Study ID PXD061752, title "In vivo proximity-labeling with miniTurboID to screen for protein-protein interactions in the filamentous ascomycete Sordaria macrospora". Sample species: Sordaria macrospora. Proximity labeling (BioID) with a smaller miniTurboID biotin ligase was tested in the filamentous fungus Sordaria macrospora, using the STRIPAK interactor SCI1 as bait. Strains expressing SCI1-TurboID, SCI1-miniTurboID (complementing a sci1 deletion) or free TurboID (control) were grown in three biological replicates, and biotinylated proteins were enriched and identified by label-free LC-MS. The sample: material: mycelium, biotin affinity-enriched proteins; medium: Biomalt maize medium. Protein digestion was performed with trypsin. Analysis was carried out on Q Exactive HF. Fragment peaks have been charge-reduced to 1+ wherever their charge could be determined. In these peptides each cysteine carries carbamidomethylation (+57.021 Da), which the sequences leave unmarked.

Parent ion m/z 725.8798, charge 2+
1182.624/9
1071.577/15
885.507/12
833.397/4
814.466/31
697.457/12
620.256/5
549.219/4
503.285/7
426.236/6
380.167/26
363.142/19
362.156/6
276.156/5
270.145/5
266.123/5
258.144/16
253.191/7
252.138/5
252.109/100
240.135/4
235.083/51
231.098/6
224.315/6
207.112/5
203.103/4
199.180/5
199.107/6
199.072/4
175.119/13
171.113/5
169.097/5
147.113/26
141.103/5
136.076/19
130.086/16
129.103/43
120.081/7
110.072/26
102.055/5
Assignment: NHQWAPTLNIEK (good)
PTMs: none
Mass error: +5.9 ppm
Share of listed intensity explained: 82%
Backbone bonds with an ion: 7 of 11
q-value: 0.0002
Organism: Sordaria macrospora
Precursor neutral mass: 1449.745 Da
Peak labels: {"102.055": "imm. E", "110.072": "imm. H", "129.103": "y1-H2O", "130.086": "y1-NH3", "141.103": "int. AP-CO", "147.113": "y1", "169.097": "int. AP", "171.113": "int. PT-CO", "199.107": "int. PT", "235.083": "b2-NH3", "252.109": "b2", "258.144": "y2-H2O", "266.123": "int. HQ", "270.145": "int. APT", "276.156": "y2", "362.156": "b3-H2O", "363.142": "b3-NH3", "380.167": "b3", "426.236": "int. PTLN", "503.285": "y4", "549.219": "b4-NH3", "620.256": "b5-NH3", "814.466": "y7", "885.507": "y8", "1071.577": "y9", "1182.624": "y10-NH3"}